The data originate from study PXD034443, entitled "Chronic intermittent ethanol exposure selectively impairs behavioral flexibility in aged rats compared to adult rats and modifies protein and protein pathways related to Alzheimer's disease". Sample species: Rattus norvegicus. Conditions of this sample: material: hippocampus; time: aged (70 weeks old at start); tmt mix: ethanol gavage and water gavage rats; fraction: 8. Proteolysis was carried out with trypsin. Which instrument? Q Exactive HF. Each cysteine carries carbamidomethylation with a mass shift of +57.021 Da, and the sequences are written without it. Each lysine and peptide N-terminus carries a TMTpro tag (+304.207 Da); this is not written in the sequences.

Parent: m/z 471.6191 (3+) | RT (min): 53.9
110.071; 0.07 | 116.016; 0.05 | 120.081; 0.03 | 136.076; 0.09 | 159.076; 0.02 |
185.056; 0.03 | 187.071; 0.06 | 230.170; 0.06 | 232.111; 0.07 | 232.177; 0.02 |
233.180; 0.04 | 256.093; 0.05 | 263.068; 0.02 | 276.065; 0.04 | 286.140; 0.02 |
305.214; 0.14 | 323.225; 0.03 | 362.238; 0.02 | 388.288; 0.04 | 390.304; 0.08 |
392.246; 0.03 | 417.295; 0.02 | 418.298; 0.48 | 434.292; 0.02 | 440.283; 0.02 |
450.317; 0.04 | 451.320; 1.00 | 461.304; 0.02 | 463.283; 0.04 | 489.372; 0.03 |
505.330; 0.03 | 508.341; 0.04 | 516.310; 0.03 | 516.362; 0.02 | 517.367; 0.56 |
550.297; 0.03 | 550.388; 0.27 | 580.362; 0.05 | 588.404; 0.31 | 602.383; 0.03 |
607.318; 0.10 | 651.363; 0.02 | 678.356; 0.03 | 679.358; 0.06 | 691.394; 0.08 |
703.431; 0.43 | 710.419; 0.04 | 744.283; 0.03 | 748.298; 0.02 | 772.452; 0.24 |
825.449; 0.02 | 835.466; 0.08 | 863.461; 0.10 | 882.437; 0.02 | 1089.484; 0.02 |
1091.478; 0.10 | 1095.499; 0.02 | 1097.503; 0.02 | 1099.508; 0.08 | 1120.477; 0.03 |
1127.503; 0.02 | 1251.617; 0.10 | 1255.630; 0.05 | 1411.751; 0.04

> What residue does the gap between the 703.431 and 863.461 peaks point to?
It works out to 160.030, which fits cysteine (C) with carbamidomethylation (residue mass 160.031).

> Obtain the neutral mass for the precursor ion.
1411.835 Da, from (m/z − 1.00728) × 3.

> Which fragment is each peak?
451.320: y1+ +K | 550.388: y2+ +V | 710.419: y3+ +C | 825.449: y4+ +D | 418.298: b1+ +L | 517.367: b2+ +V | 588.404: b3+ +A | 703.431: b4+ +D | 863.461: b5+ +C | 434.292: y1-NH3+ | 390.304: a1+ | 489.372: a2+ | 835.466: a5+ | 159.076: internal AD-CO | 187.071: internal AD | 276.065: internal DC | 286.140: internal VAD | 305.214: intact tag

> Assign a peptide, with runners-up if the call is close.
LVADCVK
Reliability: 99%

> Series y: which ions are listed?
y1, y2, y3 and y4.